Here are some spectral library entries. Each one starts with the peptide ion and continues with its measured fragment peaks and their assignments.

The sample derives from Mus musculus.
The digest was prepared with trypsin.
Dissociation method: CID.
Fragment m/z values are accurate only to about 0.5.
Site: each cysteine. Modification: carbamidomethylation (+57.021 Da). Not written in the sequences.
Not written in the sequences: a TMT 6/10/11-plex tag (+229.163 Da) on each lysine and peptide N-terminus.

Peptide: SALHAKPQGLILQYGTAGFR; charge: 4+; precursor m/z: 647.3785
376.2 1; 377.2 2; 379.1 1; 450.2 1; 477.3 1; 488.0 3 [b10+++]; 506.8 1; 516.2 1;
525.6 10 [b11+++]; 533.9 5; 551.1 1; 563.3 13 [y10++ or b12+++]; 568.8 1; 600.5 1; 602.2 2; 606.1 27 [b13+++];
608.0 5 [y6]; 609.0 1 [y6 isotope]; 612.6 100; 613.6 3; 620.9 2; 622.5 1; 625.2 1; 626.6 2;
629.4 2; 630.3 2; 638.5 2; 641.0 2; 651.7 2; 660.3 8 [b14+++]; 679.3 4 [b15+++]; 680.1 1;
713.0 1; 730.7 4; 731.4 1; 732.1 1; 736.7 2 [b17+++]; 760.8 1; 771.1 5 [y7]; 772.2 1 [y7 isotope];
788.0 4 [b11++]; 844.1 1; 844.7 1; 899.2 3 [y8]; 900.2 1 [y8 isotope]; 908.5 2 [b13++]; 1012.4 2
Confidence: near certain, 99%

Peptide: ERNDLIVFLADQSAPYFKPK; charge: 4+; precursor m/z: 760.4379
372.5 14 [b4++]; 373.2 5; 473.2 22 [y2]; 485.9 12 [b6++]; 489.3 5; 521.5 4; 535.2 20 [b7++]; 535.9 16;
571.3 5; 608.7 44 [y12+++ or b8++]; 609.6 22; 619.2 86; 619.9 58; 651.9 4; 654.7 36; 655.4 25 [y7++];
657.6 4; 665.5 100 [b9++]; 698.4 56 [y8++]; 701.0 67 [b10++]; 725.3 17; 732.9 4; 733.8 4; 744.1 4;
744.7 5; 745.6 9; 747.2 10; 748.2 4; 749.3 5; 751.6 13; 753.9 27; 766.8 4;
811.4 4; 820.2 60 [y10++]; 822.7 46 [b12++]; 824.0 5; 830.4 4; 846.7 5; 850.1 5; 855.5 61 [y11++];
856.4 35; 857.5 12; 866.1 44 [b13++]; 885.4 7; 887.6 4; 888.7 4; 892.8 36; 901.7 57 [b14++];
912.0 21 [y12++]; 912.8 7; 916.2 4; 961.4 9; 962.5 7; 970.3 4; 985.3 10; 985.9 14 [y13++];
1035.2 7 [y14++]; 1069.4 7 [b7]; 1070.5 4 [b7 isotope]; 1148.3 9 [y16++]; 1149.1 9; 1216.4 4; 1237.6 4; 1238.6 5
Confidence: near certain, 99%

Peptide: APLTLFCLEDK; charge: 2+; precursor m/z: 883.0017
301.1 23 [b1]; 376.2 57 [y1]; 491.2 17 [y2]; 505.1 11; 563.6 10; 612.2 9 [b4]; 620.2 17 [y3]; 648.6 9;
725.1 27; 732.9 60 [y10++]; 798.2 8; 804.0 9; 820.2 17; 820.9 9; 826.0 12; 830.4 18;
837.2 16; 839.9 12; 847.6 100; 848.4 53; 850.5 10; 853.7 21; 855.4 10; 856.4 59;
858.4 23; 860.7 23; 861.6 58; 862.6 9; 864.7 12; 865.4 15; 867.4 16; 870.4 9;
871.9 17; 873.0 8; 873.9 42 [p-H2O++]; 875.3 8 [y5-H2O]; 893.2 24 [y5]; 914.0 10; 916.5 31; 927.7 17;
939.0 11; 945.2 10; 952.0 11; 961.2 10; 971.9 13; 1000.3 12; 1003.7 9; 1013.1 10;
1015.6 8; 1026.7 10; 1032.4 11 [b7]; 1040.4 35 [y6]; 1047.5 10; 1048.4 8; 1057.8 10; 1084.1 10;
1153.6 13 [y7]; 1175.3 14; 1274.6 16 [b9]; 1389.7 88 [b10]; 1464.6 75 [y10]; 1465.6 16 [y10 isotope]; 1535.5 14; 1610.8 16
Confidence: near certain, 99%

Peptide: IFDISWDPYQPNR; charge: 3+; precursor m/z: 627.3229
302.1 9; 354.1 12; 376.2 37; 386.1 66 [y3]; 387.1 10 [y3 isotope]; 387.9 90 [y6++]; 389.1 33; 445.3 35 [y7++];
473.3 10; 487.1 22 [b6-H2O++]; 487.8 19; 496.4 14; 504.1 11; 514.0 23 [y4]; 523.1 31; 538.2 19 [y8++];
538.9 15; 548.7 13; 553.8 28 [b7++]; 571.0 28; 577.9 41; 582.1 15; 583.1 10; 584.4 19;
589.8 12; 591.6 17; 595.1 9; 599.2 15; 600.2 9; 601.1 12; 602.8 11; 604.9 11;
606.1 40; 607.2 11; 609.1 15; 610.1 24; 612.1 19; 613.0 27; 615.8 29; 618.7 100;
619.8 9; 621.3 43 [p-H2O+++]; 636.2 11; 683.9 21 [b9++]; 705.0 13; 718.2 31 [b4]; 719.2 11 [b4 isotope]; 732.1 25;
747.5 16; 748.2 23 [b10++]; 774.2 49 [y6]; 775.2 25 [y6 isotope]; 776.1 10; 787.3 9 [b5-H2O or b11-H2O++]; 805.2 27 [b5]; 806.3 20;
879.1 25; 889.2 22 [y7]; 890.3 11 [y7 isotope]; 901.2 16; 991.3 17 [b6]; 992.2 11 [b6 isotope]; 1106.3 30 [b7]; 1107.5 31
Confidence: near certain, 99%

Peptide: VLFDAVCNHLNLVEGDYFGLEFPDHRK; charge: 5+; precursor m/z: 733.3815
302.0 2; 335.4 8 [y3++]; 424.3 2 [b2-H2O]; 437.2 2; 441.3 6 [y5++]; 492.5 14; 514.9 17 [y6++]; 542.8 7;
546.8 7; 559.0 2; 566.2 2; 570.3 3; 575.8 6; 579.4 28 [y7++]; 584.9 3; 604.0 7;
613.0 2; 618.8 3; 632.6 2; 635.6 7; 636.4 8; 641.2 3; 647.0 5; 664.5 100 [y9++];
669.1 5; 676.2 2; 680.1 2; 688.1 3; 689.3 2; 698.1 2; 704.2 2; 726.1 2;
737.4 2; 738.1 12 [y10++]; 738.8 4; 756.8 16 [b11++]; 773.4 2; 779.2 4; 798.5 8; 799.3 3;
813.6 27 [b12++]; 819.6 5 [y11++]; 820.5 3; 821.3 4; 836.4 3; 863.1 37 [b13++]; 864.3 2; 876.9 3;
877.5 2; 905.6 6 [y13++]; 906.5 2; 927.5 13 [b14++]; 928.4 5; 956.3 5 [b15++]; 970.1 14 [y14++]; 993.0 2;
1013.5 38 [b16++]; 1014.2 19; 1086.3 2; 1095.0 24 [b17++]; 1095.7 15; 1096.4 3; 1197.4 6; 1198.3 2
Confidence: near certain, 99%